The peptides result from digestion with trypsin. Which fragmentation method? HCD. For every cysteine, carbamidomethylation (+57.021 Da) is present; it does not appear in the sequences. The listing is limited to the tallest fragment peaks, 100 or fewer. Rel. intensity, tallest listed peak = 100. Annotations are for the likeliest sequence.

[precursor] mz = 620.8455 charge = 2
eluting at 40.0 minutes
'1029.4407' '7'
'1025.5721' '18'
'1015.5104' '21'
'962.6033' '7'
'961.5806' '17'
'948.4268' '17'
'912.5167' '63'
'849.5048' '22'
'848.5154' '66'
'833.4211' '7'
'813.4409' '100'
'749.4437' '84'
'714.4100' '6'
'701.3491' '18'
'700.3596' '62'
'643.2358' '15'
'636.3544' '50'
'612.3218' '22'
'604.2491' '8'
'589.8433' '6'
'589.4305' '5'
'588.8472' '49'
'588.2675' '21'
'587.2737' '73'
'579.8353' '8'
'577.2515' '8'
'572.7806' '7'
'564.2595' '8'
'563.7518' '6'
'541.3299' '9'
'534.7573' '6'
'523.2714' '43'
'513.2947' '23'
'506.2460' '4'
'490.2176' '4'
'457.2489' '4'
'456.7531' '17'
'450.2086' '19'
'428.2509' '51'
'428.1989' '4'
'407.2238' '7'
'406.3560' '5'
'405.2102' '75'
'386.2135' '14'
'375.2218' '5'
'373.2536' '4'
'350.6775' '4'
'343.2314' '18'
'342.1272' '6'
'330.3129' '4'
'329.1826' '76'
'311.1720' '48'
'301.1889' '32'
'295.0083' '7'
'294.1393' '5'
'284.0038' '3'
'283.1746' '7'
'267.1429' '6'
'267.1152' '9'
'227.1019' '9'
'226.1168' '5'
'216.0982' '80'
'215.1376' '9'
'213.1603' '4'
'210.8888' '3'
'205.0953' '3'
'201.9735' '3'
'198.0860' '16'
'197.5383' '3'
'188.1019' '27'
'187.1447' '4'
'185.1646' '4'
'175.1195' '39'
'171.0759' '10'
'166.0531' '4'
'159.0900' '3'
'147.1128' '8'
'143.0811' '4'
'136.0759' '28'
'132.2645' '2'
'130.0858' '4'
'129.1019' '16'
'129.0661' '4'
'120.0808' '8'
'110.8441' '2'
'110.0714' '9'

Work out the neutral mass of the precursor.
Neutral mass = 2 × (m/z − 1.00728) = 1239.676 Da.

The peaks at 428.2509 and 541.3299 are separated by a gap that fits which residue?
They sit 113.0790 apart, and that matches leucine or isoleucine (L/I) (residue mass 113.0841).

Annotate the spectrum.
175.1195 y1 +R, 450.2086 y3 +QM[+15.9949], 587.2737 y4 +H, 700.3596 y5 +L, 350.6775 y5^2+, 813.4409 y6 +L, 407.2238 y6^2+, 912.5167 y7 +V, 456.7531 y7^2+, 1025.5721 y8 +L, 513.2947 y8^2+, 216.0982 b2 +NT, 329.1826 b3 +L, 428.2509 b4 +V, 541.3299 b5 +L, 386.2135 y3-CH4SO, 523.2714 y4-CH4SO, 636.3544 y5-CH4SO, 749.4437 y6-CH4SO, 375.2218 y6-CH4SO^2+, 848.5154 y7-CH4SO, 198.0860 b2-H2O, 311.1720 b3-H2O, 188.1019 a2, 301.1889 a3, 588.8472 p-CH4SO^2+, 612.3218 p-NH3^2+, 185.1646 LV-CO internal, 187.1447 TL-CO internal, 213.1603 LV internal, 215.1376 TL internal, 110.0714 immonium H

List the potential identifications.
NTLVLLHQM[+15.9949]R
Certainty: almost certain

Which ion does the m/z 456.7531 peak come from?
The annotation at m/z 456.7531 is y7^2+, which stands for the last 7 residues (VLLHQMR), charge 2+.

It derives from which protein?
Interferon omega-1 (IFNW1, P05000), residues 36 to 45.

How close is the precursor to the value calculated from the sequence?
With a calculated m/z of 620.8452, the error comes to +0.5 ppm.

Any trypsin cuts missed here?
No missed cleavages.